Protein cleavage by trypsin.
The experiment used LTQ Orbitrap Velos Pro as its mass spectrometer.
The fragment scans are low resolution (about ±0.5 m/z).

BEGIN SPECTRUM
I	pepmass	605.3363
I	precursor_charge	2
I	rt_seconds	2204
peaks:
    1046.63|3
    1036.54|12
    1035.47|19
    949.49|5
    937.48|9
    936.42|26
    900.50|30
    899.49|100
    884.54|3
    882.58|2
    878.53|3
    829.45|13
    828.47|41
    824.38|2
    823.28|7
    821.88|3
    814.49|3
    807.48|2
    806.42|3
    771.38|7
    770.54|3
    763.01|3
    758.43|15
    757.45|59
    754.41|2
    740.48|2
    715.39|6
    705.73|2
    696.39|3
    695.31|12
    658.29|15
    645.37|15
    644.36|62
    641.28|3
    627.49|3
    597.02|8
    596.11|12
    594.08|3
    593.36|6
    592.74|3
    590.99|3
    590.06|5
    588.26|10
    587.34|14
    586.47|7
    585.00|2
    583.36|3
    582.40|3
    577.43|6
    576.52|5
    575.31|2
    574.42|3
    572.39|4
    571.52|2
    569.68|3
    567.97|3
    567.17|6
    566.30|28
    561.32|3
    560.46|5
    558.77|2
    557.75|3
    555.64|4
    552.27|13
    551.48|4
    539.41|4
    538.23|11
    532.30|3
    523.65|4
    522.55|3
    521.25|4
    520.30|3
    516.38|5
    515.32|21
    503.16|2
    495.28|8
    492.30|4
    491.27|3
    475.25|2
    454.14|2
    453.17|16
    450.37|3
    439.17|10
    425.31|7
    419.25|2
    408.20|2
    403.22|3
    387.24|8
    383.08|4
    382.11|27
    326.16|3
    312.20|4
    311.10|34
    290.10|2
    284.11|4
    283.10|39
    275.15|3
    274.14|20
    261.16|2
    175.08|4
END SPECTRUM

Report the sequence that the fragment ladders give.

The neutral mass is 1208.658 Da for the 2+ precursor at m/z 605.3363.

Stepping through the y ions from the C-terminus, beginning from water plus a proton (19.018):
y1 175.08: +156.06 = R
y2 274.14: +99.06 = V
y3 387.24: +113.10 = L/I
y4 515.32: +128.08 = K/Q
y5 644.36: +129.04 = E
y6 757.45: +113.09 = L/I
y7 828.47: +71.02 = A
y8 899.49: +71.02 = A
y9 1046.63: +147.14 = F
Taking the last y ion from MH+ leaves 163.04 = Y

Reading from the N-terminal end, the b series starts at a proton (1.007):
b2 311.10: +310.09 = possibly F + Y, or M(+15.99) + Y
b3 382.11: +71.01 = A
b4 453.17: +71.06 = A
b5 566.30: +113.13 = L/I
b6 695.31: +129.01 = E
b7 823.28: +127.97 = K/Q
b8 936.42: +113.14 = L/I
b9 1035.47: +99.05 = V
Last b ion to MH+ minus water: 156.18 = R

YFAALEQLVR matches; calculated mass 1208.655 Da. Note that the steps do not separate L from I or K from Q.

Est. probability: 0.99
What each peak is:
899.49  y8
644.36  y5
757.45  y6
828.47  y7
283.10  a2
311.10  b2
900.50  y8 M+1
566.30  b5
382.11  b3
936.42  b8
515.32  y4
274.14  y2
1035.47  b9
453.17  b4
758.43  y6 M+1
645.37  y5 M+1
829.45  y7 M+1
596.11  parent-H2O²⁺
695.31  b6
1036.54  b9 M+1
538.23  a5
937.48  b8 M+1
387.24  y3
823.28  b7
567.17  b5 M+1
516.38  y4 M+1
175.08  y1
383.08  b3 M+1
1046.63  y9
696.39  b6 M+1
806.42  b7-NH3
824.38  b7 M+1
454.14  b4 M+1